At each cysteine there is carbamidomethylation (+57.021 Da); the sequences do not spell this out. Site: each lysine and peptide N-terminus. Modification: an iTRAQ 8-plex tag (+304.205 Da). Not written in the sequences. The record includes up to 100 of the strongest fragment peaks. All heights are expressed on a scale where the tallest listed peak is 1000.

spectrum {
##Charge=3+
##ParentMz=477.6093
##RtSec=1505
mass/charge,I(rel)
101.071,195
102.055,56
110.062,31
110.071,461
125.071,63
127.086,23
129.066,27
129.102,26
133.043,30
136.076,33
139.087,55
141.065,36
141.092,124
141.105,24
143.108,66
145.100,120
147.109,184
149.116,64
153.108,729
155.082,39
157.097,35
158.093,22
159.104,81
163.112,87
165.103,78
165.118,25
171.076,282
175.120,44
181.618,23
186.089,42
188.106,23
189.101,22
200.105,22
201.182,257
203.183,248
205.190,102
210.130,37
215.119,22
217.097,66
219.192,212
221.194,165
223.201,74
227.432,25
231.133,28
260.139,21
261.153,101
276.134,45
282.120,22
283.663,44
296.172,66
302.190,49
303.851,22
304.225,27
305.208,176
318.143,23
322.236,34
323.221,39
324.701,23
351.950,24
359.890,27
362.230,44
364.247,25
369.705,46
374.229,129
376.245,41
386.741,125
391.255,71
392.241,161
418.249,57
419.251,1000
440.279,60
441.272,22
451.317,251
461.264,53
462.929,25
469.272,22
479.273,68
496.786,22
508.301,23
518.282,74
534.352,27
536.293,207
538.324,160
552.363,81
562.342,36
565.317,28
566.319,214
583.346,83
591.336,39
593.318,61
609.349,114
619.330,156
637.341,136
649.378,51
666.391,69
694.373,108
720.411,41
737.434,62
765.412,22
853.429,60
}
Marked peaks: 101.071 -> Q immonium, 305.208 -> tag ion, 324.701 -> y3-H2O++, 391.255 -> a1+, 419.251 -> b1+, 451.317 -> y1+, 534.352 -> y2-H2O+, 538.324 -> a2+, 552.363 -> y2+, 566.319 -> b2+, 649.378 -> y3-NH3+, 666.391 -> a3+, 694.373 -> b3+, 720.411 -> y4-NH3+, 737.434 -> y4+, 765.412 -> b4+
Proposed sequence: NFQANTK
Estimated probability: 0.98
Could also be: -
Modifications: only the fixed ones; Elemental formula: C49[13C]14H103N17[15N]2O18; Calculated mass: 1429.8139 Da; Precursor mass error: -5.5 ppm; Backbone bonds with an ion: 6 of 6; Stretches of unproven order: none

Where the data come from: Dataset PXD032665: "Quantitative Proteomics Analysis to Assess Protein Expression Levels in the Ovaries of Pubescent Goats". The biological source of the sample is Capra hircus. Sample details: strain: Anhui white goat; material: ovary; itraq mix: prepubertal and pubertal ovaries. Protease used: trypsin. The mass spectrometer was Q Exactive HF.